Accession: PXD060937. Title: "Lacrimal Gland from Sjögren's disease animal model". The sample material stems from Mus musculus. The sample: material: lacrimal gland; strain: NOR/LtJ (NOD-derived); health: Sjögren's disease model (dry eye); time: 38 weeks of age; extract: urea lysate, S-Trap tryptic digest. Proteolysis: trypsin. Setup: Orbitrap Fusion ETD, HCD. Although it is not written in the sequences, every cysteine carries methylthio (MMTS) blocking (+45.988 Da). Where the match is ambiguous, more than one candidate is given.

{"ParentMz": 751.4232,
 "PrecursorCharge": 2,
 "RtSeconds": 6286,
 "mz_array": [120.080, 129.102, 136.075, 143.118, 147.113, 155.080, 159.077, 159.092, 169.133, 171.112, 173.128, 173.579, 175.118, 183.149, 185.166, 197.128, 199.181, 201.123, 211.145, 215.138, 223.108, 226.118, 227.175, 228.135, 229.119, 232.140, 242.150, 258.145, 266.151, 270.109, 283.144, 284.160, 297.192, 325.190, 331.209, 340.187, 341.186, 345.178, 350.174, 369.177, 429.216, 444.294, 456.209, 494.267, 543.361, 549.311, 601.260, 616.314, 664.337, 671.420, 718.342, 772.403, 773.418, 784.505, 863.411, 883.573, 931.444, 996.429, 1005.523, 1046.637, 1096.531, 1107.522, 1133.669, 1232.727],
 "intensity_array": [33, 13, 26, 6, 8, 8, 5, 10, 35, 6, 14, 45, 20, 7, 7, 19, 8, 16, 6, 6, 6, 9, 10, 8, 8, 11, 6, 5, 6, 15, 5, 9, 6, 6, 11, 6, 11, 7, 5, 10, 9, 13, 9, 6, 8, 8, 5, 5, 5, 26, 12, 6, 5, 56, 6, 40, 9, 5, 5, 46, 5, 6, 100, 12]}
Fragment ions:
175.118: y1
232.140: y2
331.209: y3
444.294: y4
543.361: y5
671.420: y6
784.505: y7
883.573: y8
1046.637: y9
1133.669: y10
1232.727: y11
270.109: b3
369.177: b4
456.209: b5
718.342: b7
601.260: b6-H2O
169.133: internal PV-CO
197.128: internal PV
228.135: internal QV
242.150: internal LQ
266.151: internal PVS-H2O
284.160: internal PVS
350.174: internal VSY
136.075: imm(Y)
Possible peptides:
#1 GDPVSYVLQVLVGR - 0.99
Bond coverage: 11 of 13; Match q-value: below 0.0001; From protein: Fibronectin type III domain-containing protein 3B (Fndc3b, Q6NWW9); Position in protein: 1085-1098; Species: Mus musculus; Observed mass: 1500.832 Da; Order not shown by the fragments: G1-P3